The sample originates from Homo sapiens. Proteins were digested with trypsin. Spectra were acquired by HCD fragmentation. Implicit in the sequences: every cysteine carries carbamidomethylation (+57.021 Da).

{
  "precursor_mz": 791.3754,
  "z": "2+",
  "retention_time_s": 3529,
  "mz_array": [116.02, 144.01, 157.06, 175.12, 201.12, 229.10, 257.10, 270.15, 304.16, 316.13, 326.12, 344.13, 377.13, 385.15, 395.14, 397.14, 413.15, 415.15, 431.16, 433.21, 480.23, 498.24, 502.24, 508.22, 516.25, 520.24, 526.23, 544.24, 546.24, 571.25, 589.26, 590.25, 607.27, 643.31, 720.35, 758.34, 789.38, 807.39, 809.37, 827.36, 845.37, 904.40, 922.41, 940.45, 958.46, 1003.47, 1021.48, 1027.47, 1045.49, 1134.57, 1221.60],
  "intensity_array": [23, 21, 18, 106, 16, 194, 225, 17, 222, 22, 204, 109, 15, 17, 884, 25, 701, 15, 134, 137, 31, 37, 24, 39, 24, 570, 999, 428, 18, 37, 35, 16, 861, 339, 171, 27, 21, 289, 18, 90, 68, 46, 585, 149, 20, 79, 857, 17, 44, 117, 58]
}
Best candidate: CLSSIVDSISSEER (confidence 99%)
Calculated mass: 1580.7352 Da
Matched intensity: 46%
Backbone bonds with an ion: 11 of 13
Protein match: Myogenic factor 6 (MYF6, P23409)
Protein's organism: Homo sapiens
Observed mass: 1580.736 Da
Peak annotations: y_1 (175.12), internal LS (201.12), y_2 (304.16), y_3 (433.21), y_9-18^2 (502.24), y_4 (520.24), y_5-18 (589.26), y_5 (607.27), y_6 (720.35), y_7-18 (789.38), y_7 (807.39), y_8-18 (904.40), y_8 (922.41), y_9-18 (1003.47), y_9 (1021.48), y_10 (1134.57), y_11 (1221.60)